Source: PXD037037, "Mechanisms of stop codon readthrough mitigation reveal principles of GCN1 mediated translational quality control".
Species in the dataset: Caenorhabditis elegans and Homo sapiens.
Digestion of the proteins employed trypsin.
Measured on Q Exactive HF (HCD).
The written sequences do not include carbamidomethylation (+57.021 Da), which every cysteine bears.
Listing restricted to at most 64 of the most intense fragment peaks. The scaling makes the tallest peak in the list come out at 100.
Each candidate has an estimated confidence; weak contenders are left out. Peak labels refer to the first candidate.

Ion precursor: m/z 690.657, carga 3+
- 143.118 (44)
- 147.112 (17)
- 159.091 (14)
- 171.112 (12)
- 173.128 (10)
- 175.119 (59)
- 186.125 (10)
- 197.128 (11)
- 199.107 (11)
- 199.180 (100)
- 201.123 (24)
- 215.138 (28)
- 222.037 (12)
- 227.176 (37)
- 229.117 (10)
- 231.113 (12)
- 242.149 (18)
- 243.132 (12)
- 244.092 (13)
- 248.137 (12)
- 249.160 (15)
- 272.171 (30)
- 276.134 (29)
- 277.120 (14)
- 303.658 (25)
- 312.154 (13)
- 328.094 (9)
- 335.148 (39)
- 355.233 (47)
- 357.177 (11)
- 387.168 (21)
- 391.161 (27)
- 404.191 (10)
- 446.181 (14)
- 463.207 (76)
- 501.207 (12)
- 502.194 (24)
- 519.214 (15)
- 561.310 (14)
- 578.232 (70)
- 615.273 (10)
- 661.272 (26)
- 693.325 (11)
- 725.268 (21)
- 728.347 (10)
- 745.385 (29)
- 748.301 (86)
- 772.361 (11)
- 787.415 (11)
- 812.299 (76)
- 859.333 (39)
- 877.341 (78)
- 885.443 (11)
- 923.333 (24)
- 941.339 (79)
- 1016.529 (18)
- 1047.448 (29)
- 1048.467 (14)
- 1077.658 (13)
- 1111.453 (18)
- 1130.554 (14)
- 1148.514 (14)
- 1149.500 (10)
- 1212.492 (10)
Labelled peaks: 175.119 [y1 +R], 335.148 [y2 +C], 463.207 [y3 +Q], 578.232 [y4 +D], 725.268 [y5 +M[+15.9949]], 812.299 [y6 +S], 941.339 [y7 +E], 1111.453 [y9 +GI], 1212.492 [y10 +T], 227.176 [b2 +LL], 355.233 [b3 +Q], 745.385 [b6 +FQD], 1016.529 [b9 +LTG], 446.181 [y3-17], 661.272 [y5-64], 748.301 [y6-64], 877.341 [y7-64], 923.333 [y7-18], 1047.448 [y9-64], 199.180 [a2], 143.118 [internal GI-28], 171.112 [internal GI], 197.128 [internal LT-18], 201.123 [internal DL-28], 215.138 [internal LT], 229.117 [internal DL], 242.149 [internal LQ], 243.132 [internal IE], 244.092 [internal QD], 248.137 [internal QF-28], 276.134 [internal QF], 357.177 [internal QDL], 391.161 [internal FQD], 404.191 [internal QFQ], 519.214 [internal QFQD]
Best match: LLQFQDLTGIESM[+15.9949]DQCR
Confidence in the match: 99%
PTMs: oxidation on M13 | Molecular formula: C86H140N24O31S2 | Intensity explained: 74% | Backbone bonds with an ion: 13 of 16 | From protein: FAS-associated factor 2 (FAF2, Q96CS3) | Protein's organism: Homo sapiens | Observed mass: 2068.949 Da | Order taken from the database: F4-D6